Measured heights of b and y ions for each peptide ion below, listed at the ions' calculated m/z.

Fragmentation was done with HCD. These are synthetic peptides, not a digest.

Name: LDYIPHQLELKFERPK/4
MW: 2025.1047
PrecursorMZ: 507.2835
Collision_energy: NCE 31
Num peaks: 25
147.113 4 y(1)
229.118 11 b(2)
244.166 3 y(2)
338.692 3 y(5)(2+)
392.182 5 b(3)
400.267 3 y(3)
402.740 3 y(6)(2+)
459.282 9 y(7)(2+)
475.605 10 y(11)(3+)
507.956 58 y(12)(3+)
529.309 5 y(4)
545.651 5 y(13)(3+)
580.345 3 y(9)(2+)
600.005 3 y(14)(3+)
638.348 7 y(15)(3+)
644.375 12 y(10)(2+)
676.378 18 y(5)
712.904 21 y(11)(2+)
761.430 100 y(12)(2+)
804.473 5 y(6)
817.972 5 y(13)(2+)
917.557 4 y(7)
1046.599 3 y(8)
1159.683 4 y(9)
1287.742 4 y(10)

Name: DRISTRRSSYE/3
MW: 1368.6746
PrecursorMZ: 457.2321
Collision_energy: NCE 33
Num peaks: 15
148.060 100 y(1)
236.629 3 b(4)(2+)
272.135 10 b(2)
311.124 15 y(2)
365.204 5 b(6)(2+)
385.219 15 b(3)
449.723 5 y(7)(2+)
472.251 5 b(4)
486.770 5 b(8)(2+)
493.239 33 y(8)(2+)
530.286 5 b(9)(2+)
549.781 80 y(9)(2+)
573.299 5 b(5)
611.818 8 b(10)(2+)
641.289 8 y(5)

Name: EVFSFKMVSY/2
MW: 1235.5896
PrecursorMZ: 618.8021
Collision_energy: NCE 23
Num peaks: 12
182.081 100 y(1)
229.118 38 b(2)
269.113 87 y(2)
504.747 30 y(8)(2+)
528.265 29 b(9)(2+)
610.287 50 b(5)
627.317 39 y(5)
774.385 23 y(6)
861.417 43 y(7)
968.491 52 b(8)
1008.486 66 y(8)
1055.523 34 b(9)

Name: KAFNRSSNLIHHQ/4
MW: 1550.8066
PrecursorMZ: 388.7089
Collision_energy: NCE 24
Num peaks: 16
147.076 71 y(1)
211.101 11 y(3)(2+)
267.643 5 y(4)(2+)
284.135 30 y(2)
324.185 6 y(5)(2+)
396.212 13 b(7)(2+)
421.194 100 y(3)
451.565 25 y(11)(3+)
453.233 66 b(8)(2+)
469.253 12 b(12)(3+)
475.244 64 y(12)(3+)
509.775 63 b(9)(2+)
534.278 28 y(4)
603.310 17 y(10)(2+)
634.847 20 b(11)(2+)
676.845 14 y(11)(2+)

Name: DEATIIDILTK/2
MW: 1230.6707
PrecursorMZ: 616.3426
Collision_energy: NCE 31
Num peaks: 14
147.113 4 y(1)
245.077 100 b(2)
248.160 12 y(2)
316.114 35 b(3)
361.245 12 y(3)
408.265 4 y(7)(2+)
417.162 19 b(4)
474.329 16 y(4)
530.246 3 b(5)
589.356 27 y(5)
702.440 75 y(6)
815.524 52 y(7)
916.571 54 y(8)
987.608 48 y(9)

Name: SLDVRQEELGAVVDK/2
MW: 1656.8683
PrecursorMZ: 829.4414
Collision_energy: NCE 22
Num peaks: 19
147.113 15 y(1)
262.140 15 y(2)
361.208 16 y(3)
460.277 6 y(4)
571.320 2 b(5)
588.335 3 y(6)
599.807 12 b(11)(2+)
649.341 8 b(12)(2+)
671.870 100 y(12)(2+)
698.875 2 b(13)(2+)
699.378 3 b(6)
701.419 6 y(7)
729.383 6 y(13)(2+)
756.389 6 b(14)(2+)
957.464 7 b(8)
1198.606 10 b(11)
1297.675 13 b(12)
1396.743 11 b(13)
1511.770 7 b(14)

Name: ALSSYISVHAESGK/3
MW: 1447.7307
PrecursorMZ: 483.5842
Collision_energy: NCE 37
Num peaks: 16
147.113 14 y(1)
185.128 46 b(2)
204.134 16 y(2)
291.166 29 y(3)
314.656 23 y(6)(2+)
364.190 13 y(7)(2+)
407.706 12 y(8)(2+)
420.209 22 y(4)
464.248 14 y(9)(2+)
491.246 57 y(5)
545.780 3 y(10)(2+)
628.305 70 y(6)
727.373 22 y(7)
814.405 100 y(8)
927.489 38 y(9)
1090.553 5 y(10)

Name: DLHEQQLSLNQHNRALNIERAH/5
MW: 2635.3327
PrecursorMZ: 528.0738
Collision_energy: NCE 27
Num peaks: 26
156.077 29 y(1)
227.114 1 y(2)
229.118 3 b(2)
312.143 6 b(5)(2+)
366.177 4 b(3)
376.172 11 b(6)(2+)
432.714 3 b(7)(2+)
444.241 9 y(11)(3+)
476.230 3 b(8)(2+)
486.927 1 y(12)(3+)
495.220 3 b(4)
512.258 7 y(4)
524.942 18 y(13)(3+)
540.307 2 y(9)(2+)
562.636 23 y(14)(3+)
591.647 100 y(15)(3+)
597.329 9 y(10)(2+)
623.278 13 b(5)
625.342 3 y(5)
629.342 33 y(16)(3+)
633.326 2 b(16)(3+)
665.858 9 y(11)(2+)
729.887 3 y(12)(2+)
739.385 3 y(6)
751.337 17 b(6)
786.909 5 y(13)(2+)

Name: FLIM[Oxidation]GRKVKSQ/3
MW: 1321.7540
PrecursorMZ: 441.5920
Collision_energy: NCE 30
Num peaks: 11
147.076 25 y(1)
234.108 10 y(2)
261.160 11 b(2)
362.203 4 y(3)
367.705 2 b(6)(2+)
401.748 4 y(7)(2+)
475.266 19 y(8)(2+)
531.808 100 y(9)(2+)
588.350 37 y(10)(2+)
588.850 22 b(10)(2+)
802.489 2 y(7)

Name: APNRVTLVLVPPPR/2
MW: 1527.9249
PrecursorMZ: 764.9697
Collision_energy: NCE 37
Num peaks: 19
169.097 9 b(2)
175.119 65 y(1)
272.172 4 y(2)
369.224 9 y(3)
426.259 4 b(8)(2+)
439.241 22 b(4)
466.277 100 y(4)
565.346 9 y(5)
623.903 4 y(11)(2+)
678.430 17 y(6)
729.451 9 y(13)(2+)
752.441 4 b(7)
777.498 9 y(7)
851.510 30 b(8)
890.582 22 y(8)
964.594 74 b(9)
991.630 43 y(9)
1063.662 83 b(10)
1090.698 26 y(10)